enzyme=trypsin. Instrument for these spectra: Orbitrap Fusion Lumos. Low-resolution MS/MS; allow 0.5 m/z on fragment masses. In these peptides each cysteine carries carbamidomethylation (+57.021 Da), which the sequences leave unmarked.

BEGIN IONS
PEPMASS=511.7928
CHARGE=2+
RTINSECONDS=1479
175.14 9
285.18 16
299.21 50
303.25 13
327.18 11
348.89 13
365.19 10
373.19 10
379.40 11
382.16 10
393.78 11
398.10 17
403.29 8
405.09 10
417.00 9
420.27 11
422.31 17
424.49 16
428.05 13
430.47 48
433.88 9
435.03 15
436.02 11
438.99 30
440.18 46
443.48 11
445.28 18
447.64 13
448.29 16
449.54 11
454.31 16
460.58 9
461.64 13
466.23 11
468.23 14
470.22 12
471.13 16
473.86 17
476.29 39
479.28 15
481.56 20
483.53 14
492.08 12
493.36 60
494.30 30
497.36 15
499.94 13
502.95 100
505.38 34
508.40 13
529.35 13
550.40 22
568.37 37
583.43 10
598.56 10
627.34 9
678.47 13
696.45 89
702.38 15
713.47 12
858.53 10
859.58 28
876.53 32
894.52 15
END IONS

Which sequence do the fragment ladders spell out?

The precursor is at m/z 511.7928, its charge is 2+, and its neutral mass is 1021.571 Da.

y series, reading in from the C-terminus, initial value water plus a proton (19.018):
y(n) 303.25: +284.23 = possibly F + H, or H + M(+15.99), or K/Q + R (order not shown)
y(n) 440.18: +136.93 = H
y(n) 568.37: +128.19 = K/Q
y(n) 696.45: +128.08 = K/Q
y(n) 859.58: +163.13 = Y
The gap from the last y ion to the whole peptide (MH+) is 163.00, which corresponds to Y

b ions, from the N-terminus, starting at a proton (1.007):
b2 327.18: +326.17 = maybe Y + Y
b4 583.43: +256.25 = maybe K/Q + K/Q
b(n) 876.53: +293.10 = possibly H + R (order not shown)
Remainder from the last b ion to MH+ minus water: 128.04 = K/Q

Joining the ladders at b 876.53 and y 303.25: 156.19 = possibly R, or G + V (order not shown)

Together the steps give YY(K/Q)(K/Q)H(156.19 Da)(K/Q), with each open stretch written as its mass.

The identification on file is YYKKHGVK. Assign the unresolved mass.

- GV: calculated 156.090, observed 156.19
Calculated mass 1021.571 Da; observed 1021.571 Da.

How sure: 99%
Peak identities: 299.21 (a2), 303.25 (y3), 327.18 (b2), 348.89 (y6^2), 430.47 (y7^2), 440.18 (y4), 502.95 (p-H2O^2), 568.37 (y5), 583.43 (b4), 696.45 (y6), 702.38 (b5-H2O), 858.53 (b7-H2O), 859.58 (y7), 876.53 (b7)